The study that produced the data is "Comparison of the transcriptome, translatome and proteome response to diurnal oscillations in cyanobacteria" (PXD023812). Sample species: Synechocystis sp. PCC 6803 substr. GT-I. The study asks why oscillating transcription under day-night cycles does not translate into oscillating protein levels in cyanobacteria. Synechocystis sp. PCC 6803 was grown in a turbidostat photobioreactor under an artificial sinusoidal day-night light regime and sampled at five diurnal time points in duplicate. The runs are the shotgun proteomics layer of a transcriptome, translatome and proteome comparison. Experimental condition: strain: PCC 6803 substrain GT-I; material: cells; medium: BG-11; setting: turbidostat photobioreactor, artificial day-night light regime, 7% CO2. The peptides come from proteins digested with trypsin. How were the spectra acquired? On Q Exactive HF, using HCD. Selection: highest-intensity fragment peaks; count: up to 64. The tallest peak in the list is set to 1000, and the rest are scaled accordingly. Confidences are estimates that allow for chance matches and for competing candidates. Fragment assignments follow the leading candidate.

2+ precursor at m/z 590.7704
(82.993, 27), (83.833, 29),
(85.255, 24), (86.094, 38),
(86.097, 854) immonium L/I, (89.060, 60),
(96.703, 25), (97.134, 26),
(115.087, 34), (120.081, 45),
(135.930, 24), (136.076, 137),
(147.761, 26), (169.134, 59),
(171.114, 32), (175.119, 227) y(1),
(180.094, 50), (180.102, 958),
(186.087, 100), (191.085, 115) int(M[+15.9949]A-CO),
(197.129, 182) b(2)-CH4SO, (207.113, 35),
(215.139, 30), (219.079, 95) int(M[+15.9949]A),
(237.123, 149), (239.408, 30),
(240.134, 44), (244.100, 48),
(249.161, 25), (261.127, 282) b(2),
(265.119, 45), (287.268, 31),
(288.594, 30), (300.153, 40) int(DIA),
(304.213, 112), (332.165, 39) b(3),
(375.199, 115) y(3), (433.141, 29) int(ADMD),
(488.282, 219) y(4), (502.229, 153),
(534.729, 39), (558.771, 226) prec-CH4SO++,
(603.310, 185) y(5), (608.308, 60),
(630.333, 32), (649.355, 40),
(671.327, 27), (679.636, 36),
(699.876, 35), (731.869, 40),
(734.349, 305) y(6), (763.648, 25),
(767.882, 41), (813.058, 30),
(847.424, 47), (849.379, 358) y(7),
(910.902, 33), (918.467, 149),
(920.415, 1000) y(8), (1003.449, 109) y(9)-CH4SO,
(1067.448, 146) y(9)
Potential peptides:
  IM[+15.9949]ADMDIAER: 0.99
Molecular formula: C47H81N13O18S2
Error: -0.1 ppm
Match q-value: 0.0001
Source protein: General secretion pathway protein E (gspE, Q55155)
Location: 292-301
Organism: Synechocystis sp.
Precursor neutral mass: 1179.526 Da
Order not shown by the fragments: A8-E9